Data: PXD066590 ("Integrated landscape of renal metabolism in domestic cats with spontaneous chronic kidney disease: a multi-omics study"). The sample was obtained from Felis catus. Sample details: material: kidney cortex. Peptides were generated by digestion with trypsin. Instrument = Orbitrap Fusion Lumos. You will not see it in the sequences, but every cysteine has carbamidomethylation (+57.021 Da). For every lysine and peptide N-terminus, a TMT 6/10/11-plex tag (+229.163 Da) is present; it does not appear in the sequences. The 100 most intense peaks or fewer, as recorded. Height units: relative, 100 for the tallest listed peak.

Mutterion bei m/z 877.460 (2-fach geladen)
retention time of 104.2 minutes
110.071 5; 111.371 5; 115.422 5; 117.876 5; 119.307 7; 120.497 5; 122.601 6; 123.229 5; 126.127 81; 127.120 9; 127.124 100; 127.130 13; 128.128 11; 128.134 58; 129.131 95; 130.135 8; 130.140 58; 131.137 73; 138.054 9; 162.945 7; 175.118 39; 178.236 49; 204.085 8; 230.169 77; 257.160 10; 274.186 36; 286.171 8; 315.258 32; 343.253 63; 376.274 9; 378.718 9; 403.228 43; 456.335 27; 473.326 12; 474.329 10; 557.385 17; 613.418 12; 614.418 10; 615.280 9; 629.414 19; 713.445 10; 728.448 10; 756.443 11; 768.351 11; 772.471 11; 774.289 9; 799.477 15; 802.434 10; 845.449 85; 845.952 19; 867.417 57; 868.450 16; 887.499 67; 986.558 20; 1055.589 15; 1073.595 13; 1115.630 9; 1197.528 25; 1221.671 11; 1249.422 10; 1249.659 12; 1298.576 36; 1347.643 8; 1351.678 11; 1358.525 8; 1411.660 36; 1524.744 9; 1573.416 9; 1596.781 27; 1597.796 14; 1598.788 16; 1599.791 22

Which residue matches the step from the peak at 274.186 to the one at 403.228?
The gap comes to 129.042. The residue that fits is glutamate (E), residue mass 129.043.

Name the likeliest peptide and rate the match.
LLTSQDVSYDEVR
ID confidence: almost certain, 99%

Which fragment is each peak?
126.13	reporter
127.12	reporter
127.12	reporter
127.13	reporter
128.13	reporter
128.13	reporter
129.13	reporter
130.14	reporter
130.14	reporter
131.14	reporter
175.12	y1
230.17	intact tag
257.16	y2-NH3
274.19	y2
315.26	a1
343.25	b1
403.23	y3
456.34	b2
557.39	b3
768.35	y6
772.47	b5
867.42	y7
868.45	parent-H2O 2+
887.50	b6
986.56	b7
1055.59	b8-H2O
1073.60	b8
1197.53	y10
1298.58	y11
1351.68	b10
1411.66	y12

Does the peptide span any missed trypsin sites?
Count: 0.

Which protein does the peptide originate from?
Spectrin beta chain (SPTB, A0ABI8ABE0), residues 1294 to 1306.

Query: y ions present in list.
y1, y2, y3, y6, y7, y10, y11 and y12.